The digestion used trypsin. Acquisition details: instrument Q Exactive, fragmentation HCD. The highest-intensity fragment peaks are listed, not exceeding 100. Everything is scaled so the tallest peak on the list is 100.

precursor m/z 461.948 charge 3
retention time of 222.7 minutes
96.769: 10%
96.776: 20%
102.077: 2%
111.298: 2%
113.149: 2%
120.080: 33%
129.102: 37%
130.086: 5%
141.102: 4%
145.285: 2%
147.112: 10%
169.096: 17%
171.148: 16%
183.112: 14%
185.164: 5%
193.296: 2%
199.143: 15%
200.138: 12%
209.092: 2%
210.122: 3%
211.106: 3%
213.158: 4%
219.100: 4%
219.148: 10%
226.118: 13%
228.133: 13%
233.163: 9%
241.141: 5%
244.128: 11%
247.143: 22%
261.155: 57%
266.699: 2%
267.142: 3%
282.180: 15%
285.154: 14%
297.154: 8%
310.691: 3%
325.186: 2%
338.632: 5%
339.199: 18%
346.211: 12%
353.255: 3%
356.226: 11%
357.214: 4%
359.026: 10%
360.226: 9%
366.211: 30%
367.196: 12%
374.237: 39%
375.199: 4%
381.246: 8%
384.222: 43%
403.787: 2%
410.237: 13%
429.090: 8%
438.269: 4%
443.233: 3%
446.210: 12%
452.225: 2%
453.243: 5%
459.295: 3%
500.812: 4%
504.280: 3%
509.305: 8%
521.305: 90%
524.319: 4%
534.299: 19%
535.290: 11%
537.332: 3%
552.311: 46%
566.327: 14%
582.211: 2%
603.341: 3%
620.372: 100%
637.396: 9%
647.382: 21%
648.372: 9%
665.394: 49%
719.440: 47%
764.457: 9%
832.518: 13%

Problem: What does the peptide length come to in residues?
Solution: 13 amino acid residues.

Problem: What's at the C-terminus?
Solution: Lysine, i.e. K.

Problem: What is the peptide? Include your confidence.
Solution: QVGVPALVVFLNK
Estimated confidence: 99%
Competing matches: n/a

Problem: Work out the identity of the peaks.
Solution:
y5: 620.372
y4: 521.305
y2: 261.155
b7: 665.394
y6: 719.440
b6: 552.311
b4: 384.222
y3: 374.237
y1-H2O: 129.102
F immonium: 120.080
b4-H2O: 366.211
int. VF: 247.143
b7-H2O: 647.382
b6-H2O: 534.299
int. PA: 169.096
int. VV-CO: 171.148
int. PAL: 282.180
int. VV: 199.143
b3: 285.154
b2: 228.133
y7: 832.518
int. VVF: 346.211
b4-NH3: 367.196
a2: 200.138
y2-NH3: 244.128
y3-H2O: 356.226
y1: 147.112
int. VF-CO: 219.148
a7: 637.396
b7-NH3: 648.372
b8: 764.457
y6²⁺: 360.226
int. VPAL: 381.246
int. LV-CO: 185.164
y1-NH3: 130.086
y9²⁺: 500.812
a6: 524.319
int. PA-CO: 141.102
y3-NH3: 357.214
int. LV: 213.158
int. FLN: 375.199
b2-NH3: 211.106
y5²⁺: 310.691
y4-NH3: 504.280
int. LVVF: 459.295
y5-NH3: 603.341
b3-H2O: 267.142
b2-H2O: 210.122
int. GVPA: 325.186

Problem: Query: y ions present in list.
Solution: y1, y2, y3, y4, y5, y6, y7 and y9.

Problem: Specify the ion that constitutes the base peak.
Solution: The peak at m/z 620.372 is the ion y5, which here means the last 5 residues (VFLNK), charge 1+.